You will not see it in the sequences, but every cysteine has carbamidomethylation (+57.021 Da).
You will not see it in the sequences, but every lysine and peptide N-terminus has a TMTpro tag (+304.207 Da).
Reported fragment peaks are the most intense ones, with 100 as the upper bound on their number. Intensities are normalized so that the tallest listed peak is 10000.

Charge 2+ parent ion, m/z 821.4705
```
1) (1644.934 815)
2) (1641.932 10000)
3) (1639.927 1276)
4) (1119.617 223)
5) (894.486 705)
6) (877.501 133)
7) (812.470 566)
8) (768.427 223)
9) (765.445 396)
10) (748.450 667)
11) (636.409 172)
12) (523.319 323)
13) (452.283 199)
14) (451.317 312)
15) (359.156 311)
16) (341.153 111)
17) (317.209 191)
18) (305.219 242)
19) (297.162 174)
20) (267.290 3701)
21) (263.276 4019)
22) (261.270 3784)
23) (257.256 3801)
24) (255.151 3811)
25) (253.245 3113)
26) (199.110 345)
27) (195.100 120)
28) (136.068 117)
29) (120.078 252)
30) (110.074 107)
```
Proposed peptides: {"FAIEEPEAK": 0.90}
Precursor mass error: -0.4 ppm
Backbone bonds with an ion: 6 of 8
Marked peaks:
imm(F) 120.078
y1 451.317
b1 452.283
b2 523.319
b3 636.409
y4 748.450
b4 765.445
prec-18^2 812.470
y5 877.501
b5 894.486
y7 1119.617
prec 1641.932

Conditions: The sample was sourced from Cricetulus griseus. Recorded for this sample: run type: fraction series; strain: CHO-K1 GS; material: cells; extract: tryptic peptides, high pH reversed-phase fraction; fraction: fraction 2. Proteolysis was carried out with trypsin. The instrument in this experiment was timsTOF Pro.